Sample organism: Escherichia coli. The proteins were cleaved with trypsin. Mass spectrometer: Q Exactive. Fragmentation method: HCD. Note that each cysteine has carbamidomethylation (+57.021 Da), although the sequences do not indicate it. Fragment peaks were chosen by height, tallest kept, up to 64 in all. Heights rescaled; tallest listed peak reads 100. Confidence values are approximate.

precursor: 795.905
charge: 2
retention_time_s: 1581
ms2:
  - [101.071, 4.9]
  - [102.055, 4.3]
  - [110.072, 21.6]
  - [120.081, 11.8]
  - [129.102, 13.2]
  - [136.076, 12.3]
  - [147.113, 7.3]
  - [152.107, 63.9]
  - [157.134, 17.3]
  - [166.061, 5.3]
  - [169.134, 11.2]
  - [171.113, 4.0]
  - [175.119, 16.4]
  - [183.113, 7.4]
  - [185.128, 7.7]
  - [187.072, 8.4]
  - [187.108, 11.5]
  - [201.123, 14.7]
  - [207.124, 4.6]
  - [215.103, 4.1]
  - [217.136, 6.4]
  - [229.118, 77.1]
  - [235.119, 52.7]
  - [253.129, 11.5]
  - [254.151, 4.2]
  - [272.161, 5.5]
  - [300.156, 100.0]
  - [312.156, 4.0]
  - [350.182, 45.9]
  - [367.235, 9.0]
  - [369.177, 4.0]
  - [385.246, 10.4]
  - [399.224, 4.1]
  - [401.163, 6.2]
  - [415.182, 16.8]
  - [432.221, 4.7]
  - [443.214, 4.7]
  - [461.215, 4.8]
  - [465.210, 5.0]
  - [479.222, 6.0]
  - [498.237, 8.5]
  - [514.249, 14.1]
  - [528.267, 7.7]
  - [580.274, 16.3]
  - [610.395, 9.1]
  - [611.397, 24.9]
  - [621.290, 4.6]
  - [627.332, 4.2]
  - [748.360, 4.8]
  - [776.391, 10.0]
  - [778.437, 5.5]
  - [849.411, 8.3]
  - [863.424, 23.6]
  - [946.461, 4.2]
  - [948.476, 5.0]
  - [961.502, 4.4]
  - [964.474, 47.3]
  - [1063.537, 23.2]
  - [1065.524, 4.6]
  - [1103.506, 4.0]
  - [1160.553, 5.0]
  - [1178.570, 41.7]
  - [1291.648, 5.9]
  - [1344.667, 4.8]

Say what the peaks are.
253.129 is y2 +HP; 350.182 is y3 +P; 479.222 is y4 +E; 580.274 is y5 +T; 776.391 is y6 +K[Crotonyl]; 863.424 is y7 +S; 432.221 is y7^2+; 964.474 is y8 +T; 1063.537 is y9 +V; 1178.570 is y10 +D; 1291.648 is y11 +I; 229.118 is b2 +ID; 300.156 is b3 +A; 528.267 is b5 +ID; 627.332 is b6 +V; 235.119 is y2-18; 461.215 is y4-18; 946.461 is y8-18; 1160.553 is y10-18; 1344.667 is y12-18; 201.123 is a2; 272.161 is a3; 157.134 is internal AI-28; 185.128 is internal AI; 187.072 is internal DA; 187.108 is internal DV-28; 215.103 is internal DV; 399.224 is internal AIDV; 415.182 is internal DAID; 465.210 is internal TEPH; 514.249 is internal SK[Crotonyl]TE; 102.055 is immonium E; 110.072 is immonium H

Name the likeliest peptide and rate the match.
IDAIDVTSK[Crotonyl]TEPHP - 0.99

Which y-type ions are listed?
y2, y3, y4, y5, y6, y7, y8, y9, y10 and y11.

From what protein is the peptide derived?
Respiratory nitrate reductase 1 beta chain (narH, P11349), residues 499 to 512.

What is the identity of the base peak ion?
Peak at m/z 300.156, assigned b3: the first 3 residues (IDA), charge 1+.